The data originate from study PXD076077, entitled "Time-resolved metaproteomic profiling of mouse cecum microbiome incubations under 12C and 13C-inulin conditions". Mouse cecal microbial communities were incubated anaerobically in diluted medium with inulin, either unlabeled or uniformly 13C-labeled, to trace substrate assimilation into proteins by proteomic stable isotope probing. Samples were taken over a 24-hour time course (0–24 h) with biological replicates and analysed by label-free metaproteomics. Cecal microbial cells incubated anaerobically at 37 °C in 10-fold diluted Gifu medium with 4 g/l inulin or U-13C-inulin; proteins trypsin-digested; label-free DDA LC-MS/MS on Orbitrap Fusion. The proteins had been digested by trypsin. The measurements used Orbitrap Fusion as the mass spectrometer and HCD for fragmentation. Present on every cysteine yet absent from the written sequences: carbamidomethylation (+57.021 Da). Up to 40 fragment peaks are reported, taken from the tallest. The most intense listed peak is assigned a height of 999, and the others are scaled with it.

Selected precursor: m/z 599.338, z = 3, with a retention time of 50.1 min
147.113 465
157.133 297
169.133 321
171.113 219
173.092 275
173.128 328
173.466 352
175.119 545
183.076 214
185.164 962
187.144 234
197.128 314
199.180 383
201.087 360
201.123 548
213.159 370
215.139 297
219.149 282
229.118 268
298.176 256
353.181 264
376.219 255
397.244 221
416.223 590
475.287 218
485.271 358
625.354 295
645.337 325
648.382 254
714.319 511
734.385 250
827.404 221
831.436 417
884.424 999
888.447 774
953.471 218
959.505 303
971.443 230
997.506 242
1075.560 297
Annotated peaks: y1+ +K (147.113) | y3+ +TQ (376.219) | y4+ +V (475.287) | y6+ +CV (734.385) | y7+ +P (831.436) | y7++ (416.223) | y9+ +AG (959.505) | b2+ +VI (213.159) | a2+ (185.164) | int. PVT (298.176) | int. PVTV (397.244) | int. PVTVVE (625.354)
Top candidate: VIPVTVVEAGPCVVTQK
Confidence: weak, 55%
Close rivals: VVPVTVIEAGPCVVTQK, weak, 40%
More than one peptide fits the precursor and some of the fragments.
Observed mass: 1794.992 Da